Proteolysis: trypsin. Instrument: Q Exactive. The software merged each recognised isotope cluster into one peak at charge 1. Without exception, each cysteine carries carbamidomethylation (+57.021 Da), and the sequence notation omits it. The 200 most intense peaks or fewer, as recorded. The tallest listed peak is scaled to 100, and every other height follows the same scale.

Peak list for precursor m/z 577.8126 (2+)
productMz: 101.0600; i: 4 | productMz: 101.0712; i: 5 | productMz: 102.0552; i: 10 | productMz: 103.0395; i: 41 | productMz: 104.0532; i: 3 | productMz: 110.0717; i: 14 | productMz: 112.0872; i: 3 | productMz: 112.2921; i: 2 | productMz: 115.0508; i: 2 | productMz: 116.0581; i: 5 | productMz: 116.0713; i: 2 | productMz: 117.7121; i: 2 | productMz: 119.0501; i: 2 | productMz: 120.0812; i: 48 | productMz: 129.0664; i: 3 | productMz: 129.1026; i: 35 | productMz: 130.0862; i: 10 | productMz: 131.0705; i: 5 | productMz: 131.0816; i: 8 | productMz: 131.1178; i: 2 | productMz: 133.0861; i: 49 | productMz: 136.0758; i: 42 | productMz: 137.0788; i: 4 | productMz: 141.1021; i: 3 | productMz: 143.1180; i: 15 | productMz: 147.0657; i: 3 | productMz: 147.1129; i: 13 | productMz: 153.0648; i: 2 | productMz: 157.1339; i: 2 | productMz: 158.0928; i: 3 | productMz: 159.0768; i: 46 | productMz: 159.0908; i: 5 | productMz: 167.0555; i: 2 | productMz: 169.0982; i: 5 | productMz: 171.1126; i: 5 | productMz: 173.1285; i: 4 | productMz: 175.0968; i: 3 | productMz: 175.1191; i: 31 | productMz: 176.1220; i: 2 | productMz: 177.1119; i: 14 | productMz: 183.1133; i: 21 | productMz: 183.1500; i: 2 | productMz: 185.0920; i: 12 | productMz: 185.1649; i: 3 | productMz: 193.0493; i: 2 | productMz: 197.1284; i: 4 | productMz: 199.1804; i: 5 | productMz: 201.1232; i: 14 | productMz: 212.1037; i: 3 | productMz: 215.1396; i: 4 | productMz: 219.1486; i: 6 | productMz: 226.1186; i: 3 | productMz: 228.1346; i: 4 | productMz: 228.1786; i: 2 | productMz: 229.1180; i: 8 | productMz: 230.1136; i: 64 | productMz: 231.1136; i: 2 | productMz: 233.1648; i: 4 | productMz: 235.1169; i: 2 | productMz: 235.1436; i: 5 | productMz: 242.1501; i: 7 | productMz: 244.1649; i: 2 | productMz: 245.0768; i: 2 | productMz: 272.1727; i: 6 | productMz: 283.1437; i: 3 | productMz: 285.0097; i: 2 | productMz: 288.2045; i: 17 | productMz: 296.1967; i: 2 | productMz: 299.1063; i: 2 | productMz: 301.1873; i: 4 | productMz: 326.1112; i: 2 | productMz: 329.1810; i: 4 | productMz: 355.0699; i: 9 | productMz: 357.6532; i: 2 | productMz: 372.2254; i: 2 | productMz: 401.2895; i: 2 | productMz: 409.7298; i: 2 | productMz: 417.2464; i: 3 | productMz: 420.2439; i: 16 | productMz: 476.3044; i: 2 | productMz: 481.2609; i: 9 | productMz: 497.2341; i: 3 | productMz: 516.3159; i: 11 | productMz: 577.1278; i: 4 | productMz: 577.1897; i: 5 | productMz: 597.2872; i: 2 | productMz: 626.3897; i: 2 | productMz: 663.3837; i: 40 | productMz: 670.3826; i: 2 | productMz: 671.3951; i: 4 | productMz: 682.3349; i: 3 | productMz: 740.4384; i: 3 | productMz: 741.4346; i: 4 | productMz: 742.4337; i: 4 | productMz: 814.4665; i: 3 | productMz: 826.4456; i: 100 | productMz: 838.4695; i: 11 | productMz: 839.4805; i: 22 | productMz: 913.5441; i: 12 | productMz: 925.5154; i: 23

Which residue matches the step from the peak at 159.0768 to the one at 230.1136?
A difference of 71.0368 is observed; it matches alanine (A), residue mass 71.0371.

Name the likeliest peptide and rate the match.
TGAVYFVELR
Match confidence: confident

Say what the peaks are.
[(101.0712, "internal-GA-CO"), (102.0552, "immonium E"), (112.0872, "immonium R-NH3"), (120.0812, "immonium F"), (129.0664, "internal-GA"), (131.0816, "a2"), (136.0758, "immonium Y"), (137.0788, "immonium Y isotope"), (143.1180, "internal-AV-CO"), (158.0928, "y1-NH3"), (159.0768, "b2"), (171.1126, "internal-AV"), (175.1191, "y1"), (176.1220, "y1 isotope"), (201.1232, "internal-VE-CO"), (212.1037, "b3-H2O"), (228.1346, "internal-GAV"), (229.1180, "internal-VE"), (230.1136, "b3"), (288.2045, "y2"), (301.1873, "a4"), (329.1810, "b4"), (417.2464, "y3"), (516.3159, "y4"), (663.3837, "y5"), (826.4456, "y6"), (925.5154, "y7")]

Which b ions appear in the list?
b2, b3 and b4.

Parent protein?
Uncharacterized protein (Tb10.70.4960, Q38BX5), residues 180 to 189.

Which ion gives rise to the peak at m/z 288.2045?
The ion observed at m/z 288.2045 is y2. It represents the last 2 residues (LR), charge 1+.